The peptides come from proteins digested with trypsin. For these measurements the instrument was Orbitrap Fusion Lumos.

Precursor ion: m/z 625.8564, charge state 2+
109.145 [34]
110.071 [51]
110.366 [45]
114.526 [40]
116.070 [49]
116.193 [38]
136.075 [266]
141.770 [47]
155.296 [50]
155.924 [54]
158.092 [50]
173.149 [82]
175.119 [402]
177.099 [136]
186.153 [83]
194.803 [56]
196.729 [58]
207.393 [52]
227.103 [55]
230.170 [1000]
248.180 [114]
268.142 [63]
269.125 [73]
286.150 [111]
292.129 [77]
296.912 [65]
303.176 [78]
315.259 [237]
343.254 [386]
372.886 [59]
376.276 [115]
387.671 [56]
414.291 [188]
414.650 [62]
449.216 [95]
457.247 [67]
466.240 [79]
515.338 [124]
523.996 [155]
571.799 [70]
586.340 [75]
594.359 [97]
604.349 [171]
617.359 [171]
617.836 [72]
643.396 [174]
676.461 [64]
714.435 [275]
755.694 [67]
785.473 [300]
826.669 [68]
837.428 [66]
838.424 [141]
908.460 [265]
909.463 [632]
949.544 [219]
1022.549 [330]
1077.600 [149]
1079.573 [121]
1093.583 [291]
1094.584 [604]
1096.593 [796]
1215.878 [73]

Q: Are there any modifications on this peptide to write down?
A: Yes: a TMT 6/10/11-plex tag on the N-terminus.

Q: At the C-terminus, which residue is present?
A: Arginine, i.e. R.

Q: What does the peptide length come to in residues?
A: 9 residues long.

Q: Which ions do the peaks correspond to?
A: 136.075 -> imm. Y, 158.092 -> y1-17, 175.119 -> y1, 230.170 -> intact tag, 286.150 -> y2-17, 303.176 -> y2, 315.259 -> a1, 343.254 -> b1, 414.291 -> b2, 449.216 -> y3-17, 466.240 -> y3, 515.338 -> b3, 643.396 -> b4, 714.435 -> b5, 785.473 -> b6, 837.428 -> y7, 908.460 -> y8

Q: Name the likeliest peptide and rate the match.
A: (tmt)-LATQAAYQR
Confidence: 99%

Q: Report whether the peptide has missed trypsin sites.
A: None.

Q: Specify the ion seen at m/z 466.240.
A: m/z 466.240 corresponds to y3, i.e. the last 3 residues (YQR), charge 1+.

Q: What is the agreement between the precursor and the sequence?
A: +0.1 ppm, based on a calculated m/z of 625.8564.